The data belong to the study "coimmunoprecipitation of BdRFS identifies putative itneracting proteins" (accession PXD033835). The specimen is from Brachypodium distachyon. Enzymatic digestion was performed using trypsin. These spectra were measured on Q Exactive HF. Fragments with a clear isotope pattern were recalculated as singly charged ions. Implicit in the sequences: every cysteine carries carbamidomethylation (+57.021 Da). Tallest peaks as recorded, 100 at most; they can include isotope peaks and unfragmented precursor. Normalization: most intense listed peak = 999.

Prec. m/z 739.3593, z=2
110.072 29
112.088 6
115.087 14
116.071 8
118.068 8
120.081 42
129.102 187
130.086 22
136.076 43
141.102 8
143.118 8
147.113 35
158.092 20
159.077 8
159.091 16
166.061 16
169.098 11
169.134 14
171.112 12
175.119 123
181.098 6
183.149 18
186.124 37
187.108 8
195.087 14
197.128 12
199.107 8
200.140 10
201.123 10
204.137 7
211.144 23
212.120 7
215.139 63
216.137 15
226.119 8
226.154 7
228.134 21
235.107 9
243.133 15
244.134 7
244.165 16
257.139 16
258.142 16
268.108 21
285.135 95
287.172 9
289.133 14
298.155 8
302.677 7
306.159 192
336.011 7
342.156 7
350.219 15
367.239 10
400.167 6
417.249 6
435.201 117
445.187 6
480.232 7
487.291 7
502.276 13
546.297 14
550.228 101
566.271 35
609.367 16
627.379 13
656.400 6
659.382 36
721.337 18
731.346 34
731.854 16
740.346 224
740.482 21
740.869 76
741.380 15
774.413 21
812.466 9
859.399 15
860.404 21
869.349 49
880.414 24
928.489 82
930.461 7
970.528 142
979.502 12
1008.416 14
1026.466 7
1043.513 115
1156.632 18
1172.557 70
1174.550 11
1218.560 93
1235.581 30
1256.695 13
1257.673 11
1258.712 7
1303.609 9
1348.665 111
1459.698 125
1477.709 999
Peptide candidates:
  ELPLRGFDDEMR (very strong, 99%)
Theoretical neutral mass: 1476.7031 Da
Share of listed intensity explained: 55%
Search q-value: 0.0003
Protein match: Glutathione reductase (LOC100823986, I1IDS6)
Species: Brachypodium distachyon
Precursor neutral mass: 1476.704 Da
Ion assignments: R-NH3 immonium at 112.088 | F immonium at 120.081 | y1-NH3 at 158.092 | y1 at 175.119 | a2 at 215.139 | b2 at 243.133 | y2-NH3 at 289.133 | y2 at 306.159 | y3 at 435.201 | y4 at 550.228 | b5 at 609.367 | y7 at 869.349 | b8 at 928.489 | y8-NH3 at 1008.416 | b9 at 1043.513 | b10 at 1172.557 | y10-NH3 at 1218.560 | y10 at 1235.581 | y11 at 1348.665 | precursor at 1477.709